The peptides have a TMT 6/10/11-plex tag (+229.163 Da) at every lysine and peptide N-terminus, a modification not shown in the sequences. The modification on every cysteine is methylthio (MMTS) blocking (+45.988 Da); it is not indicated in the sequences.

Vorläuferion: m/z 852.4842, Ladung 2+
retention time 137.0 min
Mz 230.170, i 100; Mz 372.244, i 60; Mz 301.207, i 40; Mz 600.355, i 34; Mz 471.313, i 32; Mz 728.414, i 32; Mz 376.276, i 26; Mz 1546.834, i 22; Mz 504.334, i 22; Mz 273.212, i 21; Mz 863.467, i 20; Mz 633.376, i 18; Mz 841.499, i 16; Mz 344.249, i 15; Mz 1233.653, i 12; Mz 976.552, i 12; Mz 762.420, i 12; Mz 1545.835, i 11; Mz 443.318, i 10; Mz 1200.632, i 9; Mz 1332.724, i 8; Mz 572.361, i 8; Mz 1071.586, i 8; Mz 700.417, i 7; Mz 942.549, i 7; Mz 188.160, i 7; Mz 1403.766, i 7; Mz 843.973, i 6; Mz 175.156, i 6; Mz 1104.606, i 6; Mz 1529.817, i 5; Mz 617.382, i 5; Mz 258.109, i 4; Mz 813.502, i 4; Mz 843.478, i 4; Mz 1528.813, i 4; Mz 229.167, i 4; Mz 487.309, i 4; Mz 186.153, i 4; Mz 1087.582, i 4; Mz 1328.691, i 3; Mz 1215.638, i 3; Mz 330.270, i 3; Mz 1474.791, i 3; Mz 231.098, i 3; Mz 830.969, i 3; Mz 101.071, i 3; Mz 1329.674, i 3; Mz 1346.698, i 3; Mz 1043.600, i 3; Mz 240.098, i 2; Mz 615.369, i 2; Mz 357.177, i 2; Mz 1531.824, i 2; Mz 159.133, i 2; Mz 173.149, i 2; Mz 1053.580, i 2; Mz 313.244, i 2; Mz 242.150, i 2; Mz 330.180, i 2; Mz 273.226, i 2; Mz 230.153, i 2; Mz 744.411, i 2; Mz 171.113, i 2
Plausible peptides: {"AAVEQLTEEQK": "very strong, 99%"}
PTMs: only the fixed ones
Calculated monoisotopic mass: 1702.9507 Da
Precursor error: +1.8 ppm
Bonds covered: 10 of 10
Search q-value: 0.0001
Protein match: Troponin C, slow skeletal and cardiac muscles (TNNC1, P02591)
Location: 7-17
Organism: Oryctolagus cuniculus
Observed mass: 1702.954 Da
Residues the ladder does not order: none
Fragment annotation: 101.07 -> imm Q; 171.11 -> internal AV; 230.17 -> intact tag; 231.10 -> internal TE; 240.10 -> internal EQ-H2O; 242.15 -> internal QL; 258.11 -> internal EQ; 273.21 -> a1; 301.21 -> b1; 344.25 -> a2; 357.18 -> internal VEQ; 372.24 -> b2; 376.28 -> y1; 443.32 -> a3; 471.31 -> b3; 487.31 -> y2-NH3; 504.33 -> y2; 572.36 -> a4; 600.36 -> b4; 615.37 -> y3-H2O; 633.38 -> y3; 700.42 -> a5; 728.41 -> b5; 744.41 -> y4-H2O; 762.42 -> y4; 813.50 -> a6; 841.50 -> b6; 843.48 -> precursor-H2O^2+; 843.97 -> precursor-NH3^2+; 863.47 -> y5; 942.55 -> b7; 976.55 -> y6; 1043.60 -> a8; 1053.58 -> b8-H2O; 1071.59 -> b8; 1087.58 -> y7-NH3; 1104.61 -> y7; 1200.63 -> b9; 1215.64 -> y8-H2O; 1233.65 -> y8; 1328.69 -> b10; 1332.72 -> y9; 1403.77 -> y10

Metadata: Sample from Oryctolagus cuniculus. Conditions of this sample: strain: New Zealand White; material: left ventricular myocardium; tmt channels: daunorubicin-treated and saline control, 3 animals each. The peptides come from proteins digested with trypsin. Run on Q Exactive, fragmented with HCD.